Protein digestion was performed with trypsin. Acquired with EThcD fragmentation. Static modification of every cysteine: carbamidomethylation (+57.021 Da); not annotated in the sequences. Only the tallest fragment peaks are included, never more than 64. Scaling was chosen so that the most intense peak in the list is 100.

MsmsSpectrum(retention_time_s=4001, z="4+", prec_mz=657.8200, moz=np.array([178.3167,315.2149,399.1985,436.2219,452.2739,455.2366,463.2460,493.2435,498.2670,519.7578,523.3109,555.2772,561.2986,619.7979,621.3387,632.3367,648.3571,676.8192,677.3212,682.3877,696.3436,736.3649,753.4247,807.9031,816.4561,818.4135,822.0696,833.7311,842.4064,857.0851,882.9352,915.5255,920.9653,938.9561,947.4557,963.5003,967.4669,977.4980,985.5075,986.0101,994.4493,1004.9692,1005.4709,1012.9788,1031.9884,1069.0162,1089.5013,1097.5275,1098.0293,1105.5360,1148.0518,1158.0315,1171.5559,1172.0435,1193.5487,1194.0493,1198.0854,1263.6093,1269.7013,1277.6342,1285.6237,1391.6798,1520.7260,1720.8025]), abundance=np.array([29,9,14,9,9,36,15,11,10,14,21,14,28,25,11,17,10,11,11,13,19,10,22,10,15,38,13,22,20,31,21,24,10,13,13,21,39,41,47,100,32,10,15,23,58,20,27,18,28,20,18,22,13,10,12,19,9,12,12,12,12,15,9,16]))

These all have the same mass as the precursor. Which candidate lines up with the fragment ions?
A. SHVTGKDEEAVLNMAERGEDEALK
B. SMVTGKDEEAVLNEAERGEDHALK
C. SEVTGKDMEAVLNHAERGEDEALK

B
b, y, c and z ions with a match: 6 for A, 35 for B and 13 for C.

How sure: secure, 99%
Fragment matches:
- z3, 315.2149
- c4, 436.2219
- z4, 452.2739
- z8^2+, 455.2366
- y8^2+, 463.2460
- c5, 493.2435
- z9^2+, 519.7578
- z10^2+, 555.2772
- z11^2+, 619.7979
- c6, 621.3387
- z12^2+, 676.8192
- z12^2+ 13C, 677.3212
- z6, 696.3436
- c7, 736.3649
- z15^2+, 818.4135
- c23^3+, 833.7311
- z23^3+, 842.4064
- z16^2+, 882.9352
- c17^2+, 938.9561
- z17^2+, 947.4557
- c18^2+, 967.4669
- c9, 994.4493
- z18^2+, 1004.9692
- z18^2+ 13C, 1005.4709
- y18^2+, 1012.9788
- c19^2+, 1031.9884
- z19^2+, 1069.0162
- c20^2+, 1089.5013
- z20^2+, 1097.5275
- z20^2+ 13C, 1098.0293
- y20^2+, 1105.5360
- z21^2+, 1148.0518
- c21^2+, 1158.0315
- c22^2+, 1193.5487
- c22^2+ 13C, 1194.0493
- c12, 1277.6342
- c13, 1391.6798
- c14, 1520.7260
- c16, 1720.8025
Looks chimeric with: ANNVVAIAGIDTR (2+), giving b4 399.1985, b5 498.2670, y5 561.2986, y6 632.3367, b7 682.3877, b8 753.4247, y8 816.4561, y9 915.5255